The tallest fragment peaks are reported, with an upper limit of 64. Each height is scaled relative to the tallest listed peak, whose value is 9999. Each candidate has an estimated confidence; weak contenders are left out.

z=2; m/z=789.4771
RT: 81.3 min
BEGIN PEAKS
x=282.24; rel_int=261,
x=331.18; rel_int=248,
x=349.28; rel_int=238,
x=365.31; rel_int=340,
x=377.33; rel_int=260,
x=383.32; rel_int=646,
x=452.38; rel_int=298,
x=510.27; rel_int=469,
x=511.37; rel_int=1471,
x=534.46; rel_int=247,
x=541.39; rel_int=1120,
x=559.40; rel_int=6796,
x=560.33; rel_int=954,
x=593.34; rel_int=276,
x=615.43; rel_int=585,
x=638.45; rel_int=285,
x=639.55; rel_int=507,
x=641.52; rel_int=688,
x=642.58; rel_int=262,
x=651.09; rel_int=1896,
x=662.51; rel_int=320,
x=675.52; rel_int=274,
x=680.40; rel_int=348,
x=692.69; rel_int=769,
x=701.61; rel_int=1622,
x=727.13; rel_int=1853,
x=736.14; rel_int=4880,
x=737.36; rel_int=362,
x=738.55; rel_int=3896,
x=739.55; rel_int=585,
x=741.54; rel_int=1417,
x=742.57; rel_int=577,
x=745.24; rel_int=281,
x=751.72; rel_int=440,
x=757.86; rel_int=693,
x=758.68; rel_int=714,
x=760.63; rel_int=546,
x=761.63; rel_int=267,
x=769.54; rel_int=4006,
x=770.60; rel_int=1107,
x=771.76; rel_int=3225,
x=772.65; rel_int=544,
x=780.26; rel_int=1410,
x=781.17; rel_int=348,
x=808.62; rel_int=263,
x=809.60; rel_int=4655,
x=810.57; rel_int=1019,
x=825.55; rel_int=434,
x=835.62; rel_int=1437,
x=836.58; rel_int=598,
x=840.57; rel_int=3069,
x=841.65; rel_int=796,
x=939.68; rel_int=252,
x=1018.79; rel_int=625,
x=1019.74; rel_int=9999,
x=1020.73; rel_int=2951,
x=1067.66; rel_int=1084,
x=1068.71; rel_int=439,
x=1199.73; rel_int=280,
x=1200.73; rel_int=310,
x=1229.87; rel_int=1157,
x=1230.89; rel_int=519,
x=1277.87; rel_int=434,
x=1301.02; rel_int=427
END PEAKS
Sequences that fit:
1. [+229.1629]-APIQVAPIPLATSA: secure
Modifications: a TMT 6/10/11-plex tag on the N-terminus | Elemental formula: C70[13C]4H125N16[15N]O20 | Mass error: +0.3 ppm | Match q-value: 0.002 | Organism: Synechococcus elongatus | Neutral mass: 1576.940 Da | Order not fixed by the main ion series: P2-I3, P7-I8, P9-L10, T12-A14
Annotation:
BEGIN PEAKS
x=282.24; rel_int=261; label=n/a,
x=331.18; rel_int=248; label=y4-H2O,
x=349.28; rel_int=238; label=y4,
x=365.31; rel_int=340; label=n/a,
x=377.33; rel_int=260; label=n/a,
x=383.32; rel_int=646; label=n/a,
x=452.38; rel_int=298; label=n/a,
x=510.27; rel_int=469; label=n/a,
x=511.37; rel_int=1471; label=b3,
x=534.46; rel_int=247; label=n/a,
x=541.39; rel_int=1120; label=y6-H2O,
x=559.40; rel_int=6796; label=y6,
x=560.33; rel_int=954; label=y6 iso1,
x=593.34; rel_int=276; label=n/a,
x=615.43; rel_int=585; label=n/a,
x=638.45; rel_int=285; label=n/a,
x=639.55; rel_int=507; label=b4,
x=641.52; rel_int=688; label=n/a,
x=642.58; rel_int=262; label=n/a,
x=651.09; rel_int=1896; label=n/a,
x=662.51; rel_int=320; label=n/a,
x=675.52; rel_int=274; label=n/a,
x=680.40; rel_int=348; label=n/a,
x=692.69; rel_int=769; label=n/a,
x=701.61; rel_int=1622; label=n/a,
x=727.13; rel_int=1853; label=n/a,
x=736.14; rel_int=4880; label=n/a,
x=737.36; rel_int=362; label=n/a,
x=738.55; rel_int=3896; label=b5,
x=739.55; rel_int=585; label=b5 iso1,
x=741.54; rel_int=1417; label=n/a,
x=742.57; rel_int=577; label=n/a,
x=745.24; rel_int=281; label=n/a,
x=751.72; rel_int=440; label=n/a,
x=757.86; rel_int=693; label=n/a,
x=758.68; rel_int=714; label=n/a,
x=760.63; rel_int=546; label=n/a,
x=761.63; rel_int=267; label=n/a,
x=769.54; rel_int=4006; label=y8,
x=770.60; rel_int=1107; label=y8 iso1,
x=771.76; rel_int=3225; label=n/a,
x=772.65; rel_int=544; label=n/a,
x=780.26; rel_int=1410; label=prec-H2O(2+),
x=781.17; rel_int=348; label=n/a,
x=808.62; rel_int=263; label=n/a,
x=809.60; rel_int=4655; label=b6,
x=810.57; rel_int=1019; label=b6 iso1,
x=825.55; rel_int=434; label=n/a,
x=835.62; rel_int=1437; label=n/a,
x=836.58; rel_int=598; label=n/a,
x=840.57; rel_int=3069; label=y9,
x=841.65; rel_int=796; label=y9 iso1,
x=939.68; rel_int=252; label=y10,
x=1018.79; rel_int=625; label=n/a,
x=1019.74; rel_int=9999; label=b8,
x=1020.73; rel_int=2951; label=b8 iso1,
x=1067.66; rel_int=1084; label=y11,
x=1068.71; rel_int=439; label=y11 iso1,
x=1199.73; rel_int=280; label=n/a,
x=1200.73; rel_int=310; label=n/a,
x=1229.87; rel_int=1157; label=b10,
x=1230.89; rel_int=519; label=b10 iso1,
x=1277.87; rel_int=434; label=y13,
x=1301.02; rel_int=427; label=b11
END PEAKS

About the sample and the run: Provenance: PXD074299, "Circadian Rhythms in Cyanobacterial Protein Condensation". In terms of species, the sample is from Synechococcus elongatus PCC 7942 = FACHB-805. The study asks how the circadian clock controls glycogen metabolism in the cyanobacterium Synechococcus elongatus PCC 7942, focusing on rhythmic condensation of glycogen synthase GlgA. Cells collected at dawn and dusk were separated into insoluble pellet and soluble supernatant fractions, and their proteomes were compared by TMT-labelled quantitative proteomics. The protein sample was treated with trypsin for digestion. The peptide ions were fragmented by CID; the mass spectrometer was Orbitrap Fusion Lumos. Fragment m/z values are accurate only to about 0.5.